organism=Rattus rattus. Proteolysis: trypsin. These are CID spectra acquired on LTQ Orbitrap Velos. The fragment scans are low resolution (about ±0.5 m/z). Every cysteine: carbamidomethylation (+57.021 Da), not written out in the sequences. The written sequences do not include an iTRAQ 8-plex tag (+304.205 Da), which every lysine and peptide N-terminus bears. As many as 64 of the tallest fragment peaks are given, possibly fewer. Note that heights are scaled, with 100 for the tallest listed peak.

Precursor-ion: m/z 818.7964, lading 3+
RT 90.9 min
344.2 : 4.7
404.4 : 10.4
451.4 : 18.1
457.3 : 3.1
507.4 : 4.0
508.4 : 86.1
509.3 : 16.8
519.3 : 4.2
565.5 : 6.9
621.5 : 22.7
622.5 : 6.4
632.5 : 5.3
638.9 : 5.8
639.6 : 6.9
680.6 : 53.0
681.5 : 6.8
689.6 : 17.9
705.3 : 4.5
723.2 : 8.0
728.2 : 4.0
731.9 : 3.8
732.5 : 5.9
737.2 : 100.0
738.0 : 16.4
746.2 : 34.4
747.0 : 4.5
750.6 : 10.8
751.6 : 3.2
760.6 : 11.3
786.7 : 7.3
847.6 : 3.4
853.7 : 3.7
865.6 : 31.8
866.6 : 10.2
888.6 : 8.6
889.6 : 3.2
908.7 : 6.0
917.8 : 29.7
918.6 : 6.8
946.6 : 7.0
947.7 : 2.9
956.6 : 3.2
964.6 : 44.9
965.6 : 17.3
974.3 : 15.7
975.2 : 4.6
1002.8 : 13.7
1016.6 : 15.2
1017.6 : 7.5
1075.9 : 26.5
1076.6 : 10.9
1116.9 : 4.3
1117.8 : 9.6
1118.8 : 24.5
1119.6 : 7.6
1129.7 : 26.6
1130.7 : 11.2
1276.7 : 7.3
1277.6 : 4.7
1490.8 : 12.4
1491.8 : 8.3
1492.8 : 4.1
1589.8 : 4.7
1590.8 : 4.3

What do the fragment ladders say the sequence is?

The precursor ion (m/z 818.7964, charge 3+) has a neutral mass of 2453.367 Da.

y series, reading in from the C-terminus, initial value water plus a proton (19.018):
y1 451.4: +432.4 = K(+304.21)
y2 508.4: +57.0 = G
y3 621.5: +113.1 = L/I
y4 750.6: +129.1 = E
y5 865.6: +115.0 = D
y6 964.6: +99.0 = V
Intact peptide (MH+) less the final y ion: 1489.8 = a gap, not read here

The b ladder begins at 1.007 (a proton) and is read from the N-terminus:
b1 404.4: +403.4 = V with the terminal +304.21
b2 519.3: +114.9 = D
b3 632.5: +113.2 = L/I
b4 760.6: +128.1 = Q
b5 888.6: +128.0 = Q
b6 1016.6: +128.0 = Q
b7 1129.7: +113.1 = L/I
b8 1276.7: +147.0 = maybe F, or M(+15.99)
b10 1490.8: +214.1 = a gap that fits D + V, or L/I + T (order open)
b11 1589.8: +99.0 = V

The steps fix VDLQQQL<147.0><214.1>VDELGK, where a mass stands for residues that they leave open. L is written for L/I.

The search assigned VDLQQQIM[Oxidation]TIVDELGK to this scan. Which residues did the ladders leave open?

Gap 147.0 -> M[Oxidation] (147.035)
Gap 214.1 -> TI (214.132)
Total: 2453.366 Da calculated, 2453.367 Da from the precursor.

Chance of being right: 0.99
Marked peaks:
- 404.4: b1
- 451.4: y1
- 508.4: y2
- 509.3: y2 isotope
- 519.3: b2
- 621.5: y3
- 622.5: y3 isotope
- 632.5: b3
- 638.9: b8++
- 680.6: b9-H2O++
- 689.6: b9++
- 737.2: b10-H2O++
- 746.2: b10++
- 750.6: y4
- 751.6: y4 isotope
- 760.6: b4
- 786.7: b11-H2O++
- 847.6: y5-H2O
- 865.6: y5
- 866.6: y5 isotope
- 888.6: b5
- 889.6: b5 isotope
- 908.7: b13-H2O++
- 917.8: b13++
- 946.6: y6-H2O
- 947.7: y6-H2O isotope
- 964.6: y6
- 965.6: y6 isotope
- 974.3: b14++
- 1002.8: b15++
- 1016.6: b6
- 1017.6: b6 isotope
- 1129.7: b7
- 1130.7: b7 isotope
- 1276.7: b8
- 1277.6: b8 isotope
- 1490.8: b10
- 1491.8: b10 isotope
- 1589.8: b11
- 1590.8: b11 isotope